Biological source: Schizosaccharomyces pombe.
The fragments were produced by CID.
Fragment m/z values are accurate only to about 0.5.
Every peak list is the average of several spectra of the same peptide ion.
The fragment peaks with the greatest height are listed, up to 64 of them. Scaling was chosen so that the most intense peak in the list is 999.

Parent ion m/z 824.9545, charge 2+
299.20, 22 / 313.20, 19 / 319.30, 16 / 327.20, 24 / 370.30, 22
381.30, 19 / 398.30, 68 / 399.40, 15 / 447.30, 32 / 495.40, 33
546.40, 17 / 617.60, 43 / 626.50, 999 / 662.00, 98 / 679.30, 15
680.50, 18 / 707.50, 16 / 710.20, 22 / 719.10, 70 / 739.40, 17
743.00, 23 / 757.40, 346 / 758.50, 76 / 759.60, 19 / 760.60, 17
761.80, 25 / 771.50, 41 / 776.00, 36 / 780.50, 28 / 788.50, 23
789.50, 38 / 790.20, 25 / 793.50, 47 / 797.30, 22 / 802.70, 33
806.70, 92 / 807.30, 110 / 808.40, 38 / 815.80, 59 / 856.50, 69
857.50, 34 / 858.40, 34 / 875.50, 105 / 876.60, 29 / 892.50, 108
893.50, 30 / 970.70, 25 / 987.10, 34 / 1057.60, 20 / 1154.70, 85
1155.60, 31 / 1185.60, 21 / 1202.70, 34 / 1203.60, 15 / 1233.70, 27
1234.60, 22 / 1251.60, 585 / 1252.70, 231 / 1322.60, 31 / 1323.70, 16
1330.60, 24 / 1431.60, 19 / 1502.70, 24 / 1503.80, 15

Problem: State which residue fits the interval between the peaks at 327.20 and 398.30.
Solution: Measured gap 71.10 versus residue mass 71.04: a match to alanine (A).

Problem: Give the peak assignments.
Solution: a3 (299.20) | y3 (319.30) | b3 (327.20) | a4 (370.30) | b4 (398.30) | b4 isotope (399.40) | y4 (447.30) | b5 (495.40) | y5 (546.40) | y12++ (626.50) | y13++ (662.00) | y14++ (719.10) | y7 (757.40) | y7 isotope (758.50) | b8 (793.50) | y8 (856.50) | y8 isotope (857.50) | b9-NH3 (875.50) | b9-NH3 isotope (876.60) | b9 (892.50) | b9 isotope (893.50) | y9 (970.70) | y11 (1154.70) | y11 isotope (1155.60) | b12-NH3 (1185.60) | b12 (1202.70) | b12 isotope (1203.60) | y12-H2O (1233.70) | y12 (1251.60) | y12 isotope (1252.70) | y13 (1322.60) | y13 isotope (1323.70) | b13 (1330.60) | b15 (1502.70) | b15 isotope (1503.80)

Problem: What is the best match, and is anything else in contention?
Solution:
1) IVNAPPSNVPNVQTAK [99%]

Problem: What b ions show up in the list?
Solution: b3, b4, b5, b8, b9, b12, b13 and b15.